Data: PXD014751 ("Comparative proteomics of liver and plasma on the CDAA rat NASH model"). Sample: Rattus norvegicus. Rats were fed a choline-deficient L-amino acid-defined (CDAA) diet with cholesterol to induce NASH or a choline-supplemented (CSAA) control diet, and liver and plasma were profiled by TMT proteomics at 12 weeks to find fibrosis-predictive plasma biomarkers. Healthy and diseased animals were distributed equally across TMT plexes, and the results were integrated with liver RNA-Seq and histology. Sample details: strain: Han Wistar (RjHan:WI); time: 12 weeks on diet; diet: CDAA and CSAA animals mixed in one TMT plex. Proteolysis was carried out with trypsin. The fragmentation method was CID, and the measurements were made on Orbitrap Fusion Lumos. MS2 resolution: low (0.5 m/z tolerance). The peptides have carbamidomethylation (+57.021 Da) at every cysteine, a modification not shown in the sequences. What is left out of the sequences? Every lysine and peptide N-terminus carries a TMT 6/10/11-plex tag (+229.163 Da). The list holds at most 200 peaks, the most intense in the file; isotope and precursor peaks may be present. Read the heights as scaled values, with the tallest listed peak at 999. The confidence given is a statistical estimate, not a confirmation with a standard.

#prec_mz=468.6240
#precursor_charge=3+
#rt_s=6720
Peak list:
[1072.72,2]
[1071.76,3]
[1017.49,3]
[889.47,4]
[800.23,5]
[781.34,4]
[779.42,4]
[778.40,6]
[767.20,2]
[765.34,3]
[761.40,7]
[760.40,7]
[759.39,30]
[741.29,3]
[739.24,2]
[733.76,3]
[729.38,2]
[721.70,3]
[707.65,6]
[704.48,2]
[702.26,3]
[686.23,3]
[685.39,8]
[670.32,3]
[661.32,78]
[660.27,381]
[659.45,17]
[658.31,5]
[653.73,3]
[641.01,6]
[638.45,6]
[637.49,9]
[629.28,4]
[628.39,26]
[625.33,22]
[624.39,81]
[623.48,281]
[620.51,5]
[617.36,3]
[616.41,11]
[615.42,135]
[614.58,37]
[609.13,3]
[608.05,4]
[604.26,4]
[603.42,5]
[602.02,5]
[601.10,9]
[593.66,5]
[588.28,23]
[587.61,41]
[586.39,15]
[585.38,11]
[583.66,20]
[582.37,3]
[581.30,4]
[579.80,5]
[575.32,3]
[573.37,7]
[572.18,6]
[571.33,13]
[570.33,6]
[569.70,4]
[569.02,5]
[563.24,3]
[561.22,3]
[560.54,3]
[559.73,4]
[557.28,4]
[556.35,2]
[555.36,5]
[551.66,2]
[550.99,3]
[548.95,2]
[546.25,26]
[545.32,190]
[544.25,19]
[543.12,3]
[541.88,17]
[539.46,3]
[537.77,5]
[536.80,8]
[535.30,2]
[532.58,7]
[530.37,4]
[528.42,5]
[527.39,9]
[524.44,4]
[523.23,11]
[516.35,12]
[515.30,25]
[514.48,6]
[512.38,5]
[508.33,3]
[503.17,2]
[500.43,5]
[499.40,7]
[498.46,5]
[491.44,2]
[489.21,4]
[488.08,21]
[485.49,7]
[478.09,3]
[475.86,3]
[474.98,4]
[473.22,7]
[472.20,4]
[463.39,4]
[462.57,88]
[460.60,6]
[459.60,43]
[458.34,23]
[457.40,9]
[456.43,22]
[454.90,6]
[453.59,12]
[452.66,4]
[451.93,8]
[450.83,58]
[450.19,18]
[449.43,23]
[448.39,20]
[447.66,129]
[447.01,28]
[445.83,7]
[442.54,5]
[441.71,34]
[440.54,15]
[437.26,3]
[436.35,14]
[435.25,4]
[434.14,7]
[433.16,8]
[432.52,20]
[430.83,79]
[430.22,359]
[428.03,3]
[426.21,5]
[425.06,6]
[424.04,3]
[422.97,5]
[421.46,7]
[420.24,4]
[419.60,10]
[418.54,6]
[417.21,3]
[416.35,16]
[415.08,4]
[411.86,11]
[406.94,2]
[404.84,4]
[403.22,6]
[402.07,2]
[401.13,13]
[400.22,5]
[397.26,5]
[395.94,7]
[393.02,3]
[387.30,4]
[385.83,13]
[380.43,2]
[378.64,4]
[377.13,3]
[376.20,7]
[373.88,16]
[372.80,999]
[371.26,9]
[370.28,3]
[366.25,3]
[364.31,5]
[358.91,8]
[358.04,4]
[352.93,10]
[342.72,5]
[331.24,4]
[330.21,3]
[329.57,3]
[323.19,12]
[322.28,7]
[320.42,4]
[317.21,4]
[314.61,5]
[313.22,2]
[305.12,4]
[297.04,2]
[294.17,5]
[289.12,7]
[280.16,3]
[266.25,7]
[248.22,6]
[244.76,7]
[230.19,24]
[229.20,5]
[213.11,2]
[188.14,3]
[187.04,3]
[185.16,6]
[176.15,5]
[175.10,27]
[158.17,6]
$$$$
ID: SIDDVIKR
Estimated confidence: 98%
Mods: only the fixed ones | Share of listed intensity explained: 55% | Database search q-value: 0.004 | Protein match: Aldehyde dehydrogenase 1A1 (Aldh1a1, P51647) | Protein positions: 413-420 | Measured neutral mass: 1402.850 Da | Residues the ladder does not order: S1-D3, I6-K7
Ions assigned: 175.10 -> y_1 | 372.80 -> y_4++ | 430.22 -> b_2 or y_5++ | 462.57 -> precursor-H2O+++ | 515.30 -> y_2-NH3 | 545.32 -> b_3 | 546.25 -> b_3 iso1 | 615.42 -> b_7++ | 628.39 -> y_3-NH3 | 629.28 -> y_3-NH3 iso1 | 660.27 -> b_4 | 661.32 -> b_4 iso1 | 759.39 -> b_5 | 760.40 -> b_5 iso1